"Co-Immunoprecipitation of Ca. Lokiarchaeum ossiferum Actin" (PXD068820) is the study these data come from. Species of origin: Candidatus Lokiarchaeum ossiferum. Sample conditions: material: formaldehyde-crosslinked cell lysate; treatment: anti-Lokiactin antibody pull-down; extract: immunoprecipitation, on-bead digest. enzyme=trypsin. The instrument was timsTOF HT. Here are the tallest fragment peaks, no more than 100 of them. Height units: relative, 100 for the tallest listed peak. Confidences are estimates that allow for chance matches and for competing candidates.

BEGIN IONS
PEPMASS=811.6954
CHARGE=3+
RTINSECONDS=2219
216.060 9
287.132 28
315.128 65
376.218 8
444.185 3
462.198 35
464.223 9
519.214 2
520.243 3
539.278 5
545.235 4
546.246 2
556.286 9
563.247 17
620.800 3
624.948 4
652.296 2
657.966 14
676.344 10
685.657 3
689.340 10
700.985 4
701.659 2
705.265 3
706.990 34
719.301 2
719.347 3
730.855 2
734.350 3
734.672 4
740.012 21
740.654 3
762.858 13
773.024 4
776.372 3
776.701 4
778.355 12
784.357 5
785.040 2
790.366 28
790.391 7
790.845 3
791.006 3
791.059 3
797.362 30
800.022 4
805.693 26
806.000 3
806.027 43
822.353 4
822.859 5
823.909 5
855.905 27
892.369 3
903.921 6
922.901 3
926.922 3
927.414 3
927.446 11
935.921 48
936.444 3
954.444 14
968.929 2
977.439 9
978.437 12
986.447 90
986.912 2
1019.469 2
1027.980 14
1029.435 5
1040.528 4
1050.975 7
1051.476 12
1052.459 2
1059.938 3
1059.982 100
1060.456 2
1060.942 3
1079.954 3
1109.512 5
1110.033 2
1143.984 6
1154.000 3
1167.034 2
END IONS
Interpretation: [Carbamyl]-GDVFTC[Carbamidomethyl]SVM[Oxidation]HEALHNHYTQK
Posterior probability: 0.90
Mods: carbamylation on the N-terminus, carbamidomethylation on C6 and oxidation on M9
Formula: C103H153N31O34S2
Precursor error: +0.2 ppm
Cleavages seen: 18 of 19
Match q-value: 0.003
Observed mass: 2432.064 Da
Order taken from the database: S7-V8
Peaks accounted for: b(2) = 216.060 | a(3) = 287.132 | b(3) = 315.128 | y(3) = 376.218 | b(4)-H2O = 444.185 | b(4) = 462.198 | y(7)^2 = 464.223 | y(4) = 539.278 | b(5)-H2O = 545.235 | y(9)^2 = 556.286 | b(5) = 563.247 | y(10)^2 = 620.800 | y(5) = 676.344 | y(11)^2 = 689.340 | b(6)-H2O = 705.265 | y(17)^3 = 706.990 | y(12)-CH4SO^2 = 730.855 | y(18)^3 = 740.012 | y(12)^2 = 762.858 | y(19)^3 = 778.355 | prec-CH4SO^3 = 790.366 | y(6) = 790.391 | prec-H2O^3 = 805.693 | prec-NH3^3 = 806.027 | b(14)^2 = 822.353 | b(14)^2 13C = 822.859 | y(14)-CH4SO^2 = 823.909 | y(14)^2 = 855.905 | y(15)-CH4SO^2 = 903.921 | y(15)-H2O^2 = 926.922 | y(15)-NH3^2 = 927.414 | y(7) = 927.446 | y(15)^2 = 935.921 | y(16)-CH4SO^2 = 954.444 | y(16)-H2O^2 = 977.439 | y(16)^2 = 986.447 | y(17)-CH4SO^2 = 1027.980 | b(17)^2 = 1029.435 | y(8) = 1040.528 | y(17)-H2O^2 = 1050.975 | y(17)-NH3^2 = 1051.476 | y(17)^2 = 1059.982 | b(18)^2 = 1079.954 | y(18)^2 = 1109.512 | b(19)^2 = 1143.984 | y(19)^2 = 1167.034